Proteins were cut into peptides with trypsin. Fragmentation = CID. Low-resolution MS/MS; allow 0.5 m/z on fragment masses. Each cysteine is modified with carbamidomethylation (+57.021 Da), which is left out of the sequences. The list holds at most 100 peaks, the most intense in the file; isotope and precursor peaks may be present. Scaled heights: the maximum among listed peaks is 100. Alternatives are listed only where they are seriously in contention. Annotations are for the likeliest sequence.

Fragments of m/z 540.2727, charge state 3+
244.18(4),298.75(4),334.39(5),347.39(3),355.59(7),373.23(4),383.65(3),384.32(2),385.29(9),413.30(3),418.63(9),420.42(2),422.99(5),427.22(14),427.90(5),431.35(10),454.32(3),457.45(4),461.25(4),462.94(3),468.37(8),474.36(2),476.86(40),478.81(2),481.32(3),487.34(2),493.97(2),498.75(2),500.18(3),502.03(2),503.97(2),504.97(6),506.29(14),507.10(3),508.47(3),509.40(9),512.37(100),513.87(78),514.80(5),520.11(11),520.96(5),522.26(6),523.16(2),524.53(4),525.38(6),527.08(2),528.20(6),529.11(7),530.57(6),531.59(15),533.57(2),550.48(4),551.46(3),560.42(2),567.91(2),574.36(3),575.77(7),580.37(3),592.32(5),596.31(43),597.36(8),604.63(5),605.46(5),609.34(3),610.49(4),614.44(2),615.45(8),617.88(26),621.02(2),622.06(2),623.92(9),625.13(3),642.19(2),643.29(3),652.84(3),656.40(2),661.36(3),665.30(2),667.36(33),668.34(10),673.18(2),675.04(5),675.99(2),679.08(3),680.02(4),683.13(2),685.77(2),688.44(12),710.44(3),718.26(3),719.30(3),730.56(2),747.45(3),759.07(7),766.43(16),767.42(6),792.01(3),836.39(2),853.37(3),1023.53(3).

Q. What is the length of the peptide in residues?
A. Number of residues: 13.

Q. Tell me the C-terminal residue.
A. Lysine, written K.

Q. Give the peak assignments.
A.
y2: 244.18
y3: 373.23
y5: 667.36
y6: 766.43
y8: 1023.53
y8 2+: 512.37
y10 2+: 617.88
b3: 385.29
b5: 596.31
b7: 853.37
b7 2+: 427.22
b8 2+: 476.86
b10 2+: 623.92
b11 2+: 688.44
b7-H2O 2+ or b7-NH3 2+: 418.63
b5 13C: 597.36
y5 13C: 668.34
y6 13C: 767.42

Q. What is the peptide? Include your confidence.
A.
- IRDPNPCVFFEPK | 99%

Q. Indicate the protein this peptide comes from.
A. 2-oxoisovalerate dehydrogenase subunit beta, mitochondrial (CGI_10011089, K1QL54), residues 212 to 224; number of other genes with the same peptide: 2.

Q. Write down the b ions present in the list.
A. b3, b5, b7, b8, b10 and b11.